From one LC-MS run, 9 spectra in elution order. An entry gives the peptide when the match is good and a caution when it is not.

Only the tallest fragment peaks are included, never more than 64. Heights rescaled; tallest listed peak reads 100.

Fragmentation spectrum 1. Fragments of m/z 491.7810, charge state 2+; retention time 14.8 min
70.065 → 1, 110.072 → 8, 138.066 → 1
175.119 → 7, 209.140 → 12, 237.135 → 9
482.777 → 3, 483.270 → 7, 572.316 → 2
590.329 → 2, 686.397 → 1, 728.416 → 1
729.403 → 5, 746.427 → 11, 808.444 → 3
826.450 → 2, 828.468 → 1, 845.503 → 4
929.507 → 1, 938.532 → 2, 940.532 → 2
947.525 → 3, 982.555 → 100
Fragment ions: 982.555 prec | 209.140 a2 | 746.427 y7 | 237.135 b2 | 110.072 Imm-H | 483.270 prec-NH3++ | 175.119 y1 | 729.403 y7-NH3 | 845.503 y8 | 482.777 prec-H2O++ | 808.444 b8 | 728.416 y7-H2O | 828.468 y8-NH3
Possible sequences:
#1 HVSGIGTRR (90%)
Modifications: none
Chemical formula: C40H71N17O12
Calculated monoisotopic mass: 981.5468 Da
Cleavages seen: 3 of 8

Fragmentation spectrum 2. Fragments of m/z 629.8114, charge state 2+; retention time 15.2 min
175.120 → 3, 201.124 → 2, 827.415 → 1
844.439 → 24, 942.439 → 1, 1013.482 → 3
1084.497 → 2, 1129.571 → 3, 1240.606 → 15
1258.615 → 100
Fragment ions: 1258.615 prec | 844.439 y7 | 1129.571 y10 | 175.120 y1 | 1013.482 y9-NH3 | 201.124 a2 | 1084.497 b10 | 827.415 b8 | 942.439 y8-NH3
Possible sequences:
#1 EVADGARQQER (90%)
Modifications: none
Chemical formula: C49H83N19O20
Calculated monoisotopic mass: 1257.6062 Da
Cleavages seen: 4 of 10

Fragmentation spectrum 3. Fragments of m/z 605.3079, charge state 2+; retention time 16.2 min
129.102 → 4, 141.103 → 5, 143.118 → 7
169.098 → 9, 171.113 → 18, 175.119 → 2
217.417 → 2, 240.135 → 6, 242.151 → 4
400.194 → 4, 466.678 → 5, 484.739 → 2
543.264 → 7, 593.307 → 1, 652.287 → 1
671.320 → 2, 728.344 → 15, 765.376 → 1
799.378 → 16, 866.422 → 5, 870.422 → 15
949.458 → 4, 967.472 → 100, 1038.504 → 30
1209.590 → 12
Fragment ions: 866.422 y8 | 175.119 y1 | 765.376 y7 | 652.287 y6
Possible sequences:
#1 NTKTISDSTSR (70%)
#2 NKTTISDSTSR (20%)

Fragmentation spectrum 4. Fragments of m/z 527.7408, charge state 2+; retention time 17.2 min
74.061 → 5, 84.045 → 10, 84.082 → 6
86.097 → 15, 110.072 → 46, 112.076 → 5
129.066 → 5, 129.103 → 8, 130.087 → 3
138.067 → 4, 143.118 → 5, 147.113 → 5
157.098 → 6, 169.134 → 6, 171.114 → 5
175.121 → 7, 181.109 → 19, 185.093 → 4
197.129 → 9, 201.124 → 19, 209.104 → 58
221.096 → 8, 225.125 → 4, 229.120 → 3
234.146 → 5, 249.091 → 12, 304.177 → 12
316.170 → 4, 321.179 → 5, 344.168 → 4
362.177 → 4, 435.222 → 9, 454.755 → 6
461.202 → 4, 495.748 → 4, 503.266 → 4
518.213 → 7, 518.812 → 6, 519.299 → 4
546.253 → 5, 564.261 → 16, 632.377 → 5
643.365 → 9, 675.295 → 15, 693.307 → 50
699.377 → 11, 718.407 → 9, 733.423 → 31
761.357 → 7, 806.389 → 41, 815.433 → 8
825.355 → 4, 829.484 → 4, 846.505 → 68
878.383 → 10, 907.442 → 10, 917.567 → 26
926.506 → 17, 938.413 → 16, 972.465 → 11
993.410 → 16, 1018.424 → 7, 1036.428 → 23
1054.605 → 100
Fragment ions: 693.307 y6 | 806.389 y7 | 564.261 y5 | 675.295 y6-H2O | 86.097 Imm-L/I | 249.091 b2 | 907.442 y8 | 84.045 Imm-E-H2O | 435.222 y4 | 221.096 a2 | 129.103 y1-H2O | 84.082 Imm-K-NH3 | 74.061 Imm-T | 321.179 y3 | 147.113 y1 | 546.253 y5-H2O | 234.146 y2 | 185.093 b2-CH4SO | 362.177 b3 | 344.168 b3-H2O | 130.087 y1-NH3
Possible sequences:
#1 M[+15.9949]TIEENSSK (99%)
Modifications: oxidation on M1
Chemical formula: C41H71N11O19S
Calculated monoisotopic mass: 1053.4648 Da
Cleavages seen: 8 of 8

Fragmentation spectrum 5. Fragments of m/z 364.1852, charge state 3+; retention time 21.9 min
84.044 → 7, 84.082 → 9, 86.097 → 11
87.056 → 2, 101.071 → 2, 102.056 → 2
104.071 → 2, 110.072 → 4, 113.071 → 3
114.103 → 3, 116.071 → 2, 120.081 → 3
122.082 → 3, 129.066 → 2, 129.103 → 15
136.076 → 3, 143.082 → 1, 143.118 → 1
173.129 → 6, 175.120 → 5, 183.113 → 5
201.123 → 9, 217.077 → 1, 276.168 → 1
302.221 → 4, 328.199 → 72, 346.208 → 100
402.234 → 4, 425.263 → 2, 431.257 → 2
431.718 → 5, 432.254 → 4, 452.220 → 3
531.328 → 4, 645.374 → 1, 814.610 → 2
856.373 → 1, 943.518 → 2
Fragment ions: 86.097 Imm-L/I | 201.123 a2 | 84.044 Imm-E-H2O | 175.120 y1 | 431.718 y7++ | 110.072 Imm-H | 425.263 y3 | 102.056 Imm-E | 87.056 Imm-N
Possible sequences:
#1 DLGENHHLR (90%)
Modifications: none
Chemical formula: C45H71N17O15
Calculated monoisotopic mass: 1089.5316 Da
Cleavages seen: 3 of 8

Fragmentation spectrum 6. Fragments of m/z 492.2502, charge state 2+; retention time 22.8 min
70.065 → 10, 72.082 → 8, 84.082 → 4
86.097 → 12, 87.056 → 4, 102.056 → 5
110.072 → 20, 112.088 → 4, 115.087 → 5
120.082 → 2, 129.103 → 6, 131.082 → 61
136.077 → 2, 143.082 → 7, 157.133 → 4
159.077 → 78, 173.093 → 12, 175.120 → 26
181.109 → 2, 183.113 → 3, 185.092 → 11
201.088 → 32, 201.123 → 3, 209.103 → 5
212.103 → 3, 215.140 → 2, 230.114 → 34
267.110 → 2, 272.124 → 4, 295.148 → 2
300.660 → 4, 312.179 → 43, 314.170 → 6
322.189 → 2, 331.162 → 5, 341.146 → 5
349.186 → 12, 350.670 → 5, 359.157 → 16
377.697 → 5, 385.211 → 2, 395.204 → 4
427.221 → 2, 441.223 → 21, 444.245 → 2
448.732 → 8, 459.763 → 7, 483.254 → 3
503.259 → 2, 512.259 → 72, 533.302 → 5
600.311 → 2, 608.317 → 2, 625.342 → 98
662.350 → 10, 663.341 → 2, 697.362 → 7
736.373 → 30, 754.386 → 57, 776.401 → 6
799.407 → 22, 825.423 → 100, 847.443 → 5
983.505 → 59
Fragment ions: 825.423 y7 | 625.342 y5 | 159.077 b2 | 512.259 y4 | 131.082 a2 | 754.386 y6 | 312.179 y2 | 230.114 b3 | 201.088 int AE | 736.373 y6-H2O | 175.120 y1 | 441.223 y3 | 110.072 Imm-H | 359.157 b4 | 86.097 Imm-L/I | 173.093 int AE-CO | 448.732 y8++ | 143.082 int AA | 314.170 int AEL | 115.087 int AA-CO | 331.162 a4 | 102.056 Imm-E | 341.146 b4-H2O | 377.697 y6++ | 272.124 int AAE | 112.088 Imm-R-NH3 | 212.103 b3-H2O | 608.317 y5-NH3 | 267.110 int EH | 385.211 int AAEL | 295.148 y2-NH3
Possible sequences:
#1 SAAELAEHR (99%)
Modifications: none
Chemical formula: C40H66N14O15
Calculated monoisotopic mass: 982.4832 Da
Cleavages seen: 8 of 8

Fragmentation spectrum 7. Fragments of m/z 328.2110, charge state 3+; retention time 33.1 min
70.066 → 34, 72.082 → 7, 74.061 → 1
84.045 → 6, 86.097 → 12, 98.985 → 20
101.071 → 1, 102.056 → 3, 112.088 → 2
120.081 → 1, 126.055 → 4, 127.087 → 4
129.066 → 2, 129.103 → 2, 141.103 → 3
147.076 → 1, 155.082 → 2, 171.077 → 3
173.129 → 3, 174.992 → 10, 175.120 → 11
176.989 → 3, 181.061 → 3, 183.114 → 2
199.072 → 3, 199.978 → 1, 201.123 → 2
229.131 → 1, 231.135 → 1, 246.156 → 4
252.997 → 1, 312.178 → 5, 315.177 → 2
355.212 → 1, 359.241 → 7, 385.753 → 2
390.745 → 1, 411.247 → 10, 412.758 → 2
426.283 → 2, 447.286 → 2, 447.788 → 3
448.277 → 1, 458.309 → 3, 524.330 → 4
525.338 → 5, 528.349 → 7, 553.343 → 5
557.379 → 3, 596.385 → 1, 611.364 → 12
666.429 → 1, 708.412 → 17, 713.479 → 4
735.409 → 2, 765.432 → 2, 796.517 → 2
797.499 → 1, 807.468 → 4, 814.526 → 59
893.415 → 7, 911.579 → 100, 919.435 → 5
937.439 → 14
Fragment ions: 911.579 y8 | 814.526 y7 | 70.066 Imm-P | 86.097 Imm-L/I | 175.120 y1 | 72.082 Imm-V | 359.241 y3 | 553.343 int PTRVV | 713.479 y6 | 246.156 y2 | 141.103 a2 | 557.379 y5 | 458.309 y4 | 796.517 y7-H2O | 112.088 Imm-R-NH3 | 447.286 y8-H2O++ | 797.499 y7-NH3 | 355.212 int PTR | 229.131 y2-NH3 | 666.429 int PTRVVI | 74.061 Imm-T
Possible sequences:
#1 APTRVVIAR (99%)
Modifications: none
Chemical formula: C43H79N15O11
Calculated monoisotopic mass: 981.6083 Da
Cleavages seen: 8 of 8
Probably co-isolated: ESGPSIVHR, 3+, precursor 327.84. Ions: 312.178 y2 | 411.247 y3 | 524.330 y4 | 611.364 y5 | 708.412 y6 | 765.432 y7

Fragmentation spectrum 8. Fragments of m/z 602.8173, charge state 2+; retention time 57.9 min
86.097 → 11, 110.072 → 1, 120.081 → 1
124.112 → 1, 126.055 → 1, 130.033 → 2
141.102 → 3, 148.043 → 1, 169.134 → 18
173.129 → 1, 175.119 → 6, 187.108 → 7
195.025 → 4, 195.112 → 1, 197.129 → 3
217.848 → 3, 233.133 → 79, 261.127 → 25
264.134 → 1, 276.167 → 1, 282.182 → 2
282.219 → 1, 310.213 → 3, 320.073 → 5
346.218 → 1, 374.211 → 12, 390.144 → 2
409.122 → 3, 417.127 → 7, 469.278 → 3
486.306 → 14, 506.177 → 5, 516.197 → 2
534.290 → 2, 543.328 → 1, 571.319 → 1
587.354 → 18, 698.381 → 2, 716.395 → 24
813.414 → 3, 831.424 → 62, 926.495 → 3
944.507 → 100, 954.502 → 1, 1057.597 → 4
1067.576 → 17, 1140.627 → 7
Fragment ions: 944.507 y8 | 233.133 a2 | 831.424 y7 | 261.127 b2 | 716.395 y6 | 587.354 y5 | 486.306 y4 | 374.211 b3 | 86.097 Imm-L/I | 175.119 y1 | 1057.597 y9 | 813.414 y7-H2O | 310.213 b3-CH4SO | 197.129 b2-CH4SO | 926.495 y8-H2O | 469.278 y4-NH3 | 698.381 y6-H2O | 346.218 a3 | 276.167 y2
Possible sequences:
#1 M[+15.9949]IIDETPLTR (99%)
Modifications: oxidation on M1
Chemical formula: C51H89N13O18S
Calculated monoisotopic mass: 1203.6169 Da
Cleavages seen: 8 of 9

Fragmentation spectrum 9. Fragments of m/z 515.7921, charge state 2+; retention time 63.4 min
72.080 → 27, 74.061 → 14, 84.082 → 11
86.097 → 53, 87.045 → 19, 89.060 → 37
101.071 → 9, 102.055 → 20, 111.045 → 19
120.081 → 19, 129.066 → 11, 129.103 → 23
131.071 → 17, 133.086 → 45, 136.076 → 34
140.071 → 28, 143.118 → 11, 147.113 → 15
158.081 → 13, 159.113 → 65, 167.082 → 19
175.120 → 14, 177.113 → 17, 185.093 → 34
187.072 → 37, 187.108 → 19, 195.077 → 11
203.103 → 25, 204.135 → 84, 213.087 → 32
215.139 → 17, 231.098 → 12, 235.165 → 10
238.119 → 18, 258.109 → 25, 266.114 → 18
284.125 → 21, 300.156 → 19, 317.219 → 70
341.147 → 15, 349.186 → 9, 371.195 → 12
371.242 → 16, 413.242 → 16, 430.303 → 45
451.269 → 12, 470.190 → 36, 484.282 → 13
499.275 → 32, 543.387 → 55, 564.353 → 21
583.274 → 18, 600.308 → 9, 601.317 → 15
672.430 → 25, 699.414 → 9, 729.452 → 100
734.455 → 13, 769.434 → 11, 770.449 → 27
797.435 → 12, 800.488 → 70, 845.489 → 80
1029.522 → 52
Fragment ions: 729.452 y7 | 204.135 y2 | 317.219 y3 | 800.488 y8 | 543.387 y5 | 86.097 Imm-L/I | 430.303 y4 | 187.072 int GE | 470.190 b5-H2O | 213.087 b2-H2O | 258.109 int AGE | 203.103 a2 | 672.430 y6 | 129.103 y1-H2O | 284.125 b3-H2O | 102.055 a1 | 300.156 int GEL | 187.108 y2-NH3 | 583.274 b6-H2O | 413.242 int GELL | 341.147 b4-H2O | 147.113 y1 | 74.061 Imm-T | 231.098 b2 | 371.195 int AGEL | 451.269 y9++ | 84.082 Imm-K-NH3 | 129.066 int AG | 101.071 int AG-CO
Possible sequences:
#1 ETAGELLLGK (99%)
Modifications: none
Chemical formula: C45H79N11O16
Calculated monoisotopic mass: 1029.5706 Da
Cleavages seen: 9 of 9

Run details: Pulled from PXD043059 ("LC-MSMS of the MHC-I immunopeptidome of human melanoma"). The biological source of the sample is Homo sapiens. Sample conditions: extract: MHC class I immunoprecipitated peptides. The workflow contained no protease digestion step. The peptides were measured on orbitrap.